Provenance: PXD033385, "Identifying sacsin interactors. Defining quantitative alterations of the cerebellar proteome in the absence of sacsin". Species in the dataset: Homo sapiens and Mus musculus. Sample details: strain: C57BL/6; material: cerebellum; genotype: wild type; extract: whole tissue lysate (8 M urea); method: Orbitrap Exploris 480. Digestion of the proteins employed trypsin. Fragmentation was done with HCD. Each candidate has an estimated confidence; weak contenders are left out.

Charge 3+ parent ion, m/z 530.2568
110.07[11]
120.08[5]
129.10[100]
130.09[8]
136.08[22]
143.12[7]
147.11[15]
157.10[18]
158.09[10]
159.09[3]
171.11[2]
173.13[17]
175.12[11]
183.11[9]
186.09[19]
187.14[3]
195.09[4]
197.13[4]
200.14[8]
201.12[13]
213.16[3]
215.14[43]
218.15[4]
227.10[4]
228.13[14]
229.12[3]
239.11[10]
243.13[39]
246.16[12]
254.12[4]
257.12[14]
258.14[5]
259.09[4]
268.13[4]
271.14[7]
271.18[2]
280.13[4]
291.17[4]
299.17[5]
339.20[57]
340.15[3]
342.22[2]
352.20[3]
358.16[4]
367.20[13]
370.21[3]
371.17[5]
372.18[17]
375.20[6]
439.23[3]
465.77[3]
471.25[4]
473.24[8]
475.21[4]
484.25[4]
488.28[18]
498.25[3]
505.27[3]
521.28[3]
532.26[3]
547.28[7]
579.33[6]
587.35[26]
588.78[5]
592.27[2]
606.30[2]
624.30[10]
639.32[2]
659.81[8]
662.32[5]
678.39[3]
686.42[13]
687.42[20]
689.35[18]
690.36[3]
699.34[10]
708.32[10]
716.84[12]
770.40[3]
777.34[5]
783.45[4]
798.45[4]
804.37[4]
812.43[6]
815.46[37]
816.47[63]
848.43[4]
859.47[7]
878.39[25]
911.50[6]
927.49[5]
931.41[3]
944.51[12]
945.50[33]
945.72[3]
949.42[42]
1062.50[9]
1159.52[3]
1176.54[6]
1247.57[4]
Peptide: [Carbamyl]-INAANIATDDERDK
Posterior probability: 0.85
Mods: carbamylation on the N-terminus
Calculated mass: 1587.7489 Da
Error: -0.2 ppm
Bond coverage: 11 of 13
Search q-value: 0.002
Measured neutral mass: 1587.749 Da
Stretches of unproven order: E11-D13
Matched peaks:
129.10  a1
949.42  y8
878.39  y7
157.10  b1
147.11  y1
257.12  int. NAA
716.84  y13 2+
624.30  y11 2+
708.32  y13-NH3 2+
1062.50  y9
659.81  y12 2+
130.09  y1-NH3
547.28  y4
271.14  b2
1176.54  y10
812.43  b8
588.78  y10 2+
662.32  y5
299.17  int. ANI
777.34  y6
371.17  int. NAAN
1247.57  y11
475.21  y8 2+
254.12  b2-NH3
931.41  y8-H2O
1159.52  y10-NH3